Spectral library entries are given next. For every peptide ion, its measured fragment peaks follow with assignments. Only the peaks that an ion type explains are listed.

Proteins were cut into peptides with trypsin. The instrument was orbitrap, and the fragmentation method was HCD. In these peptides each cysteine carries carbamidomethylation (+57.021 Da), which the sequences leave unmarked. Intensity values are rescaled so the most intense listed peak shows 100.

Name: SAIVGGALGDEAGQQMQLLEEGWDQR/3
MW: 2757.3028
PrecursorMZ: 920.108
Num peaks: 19
159.076 20 b2
159.092 33 imm(W)
175.119 34 y1
242.148 25 internal-GAL
272.159 64 b3
303.176 73 y2
371.232 16 b4
418.204 22 y3
556.306 40 b7
604.285 28 y4
661.303 73 y5
669.386 20 b8
790.338 68 y6
1032.469 93 y8
1145.566 49 y9
1209.566 19 b14-NH3
1226.599 100 b14
1273.605 37 y10
1404.655 31 y11
Confidence: 99%

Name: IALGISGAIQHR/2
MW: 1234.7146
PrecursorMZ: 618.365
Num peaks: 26
143.118 5 internal-LG-CO
157.134 18 a2
171.113 5 internal-LG
173.129 8 internal-IS-CO
175.119 11 y1
185.128 39 b2
201.124 5 internal-IS
242.150 10 internal-IQ
258.145 11 internal-GIS
284.198 7 internal-LGI
298.209 4 b3
312.177 5 y2
327.239 9 a4
355.233 26 b4
384.709 5 y7++
440.239 8 y3
469.762 14 y9++
526.304 24 y10++
553.322 7 y4
561.824 6 y11++
624.354 5 y5
681.382 29 y6
768.411 100 y7
881.493 17 y8
938.517 49 y9
1051.595 21 y10
Confidence: 99%

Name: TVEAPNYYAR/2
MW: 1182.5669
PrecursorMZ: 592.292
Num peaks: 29
102.055 2 imm(E)
112.087 1 imm(R-NH3)
136.076 2 imm(Y)
173.092 3 internal-EA-CO
173.128 100 a2
175.119 7 y1
183.113 1 b2-H2O
201.087 3 internal-EA
201.123 35 b2
212.102 6 internal-PN
229.117 2 internal-VE
246.155 3 y2
312.155 2 b3-H2O
330.165 9 b3
375.166 4 internal-PNY
383.678 3 y6-NH3++
392.192 11 y6++
409.217 3 y3
538.225 1 internal-PNYY
572.280 4 y4
609.265 1 internal-PNYYA
669.293 1 y5-NH3
686.325 4 y5
766.347 2 y6-NH3
783.376 33 y6
854.414 18 y7
965.449 5 y8-H2O
966.425 2 y8-NH3
983.456 37 y8
Confidence: 99%

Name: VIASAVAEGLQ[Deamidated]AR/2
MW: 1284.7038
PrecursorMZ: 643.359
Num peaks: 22
131.081 3 internal-AS-CO
141.065 3 internal-AS-H2O
159.076 6 internal-AS
175.118 14 y1
185.164 100 a2
201.086 4 internal-AE
212.102 11 internal-ASA-H2O
213.159 57 b2
230.113 5 internal-ASA
246.156 19 y2
258.143 4 internal-SAV
284.195 11 b3
329.181 18 internal-ASAV
353.216 5 b4-H2O
424.257 5 b5-H2O
545.302 31 y5
674.345 18 y6
745.382 59 y7
844.448 29 y8
915.486 19 y9
1002.522 39 y10
1073.556 70 y11
Confidence: 95%

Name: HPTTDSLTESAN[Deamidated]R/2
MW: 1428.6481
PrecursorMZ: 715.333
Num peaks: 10
102.055 8 imm(E)
110.071 42 imm(H)
175.118 34 y1
235.118 100 b2
706.323 24 p-H2O++
878.417 9 y8
1094.488 7 y10
1177.532 8 y11-H2O
1195.544 19 y11
1292.586 9 y12
Confidence: 90%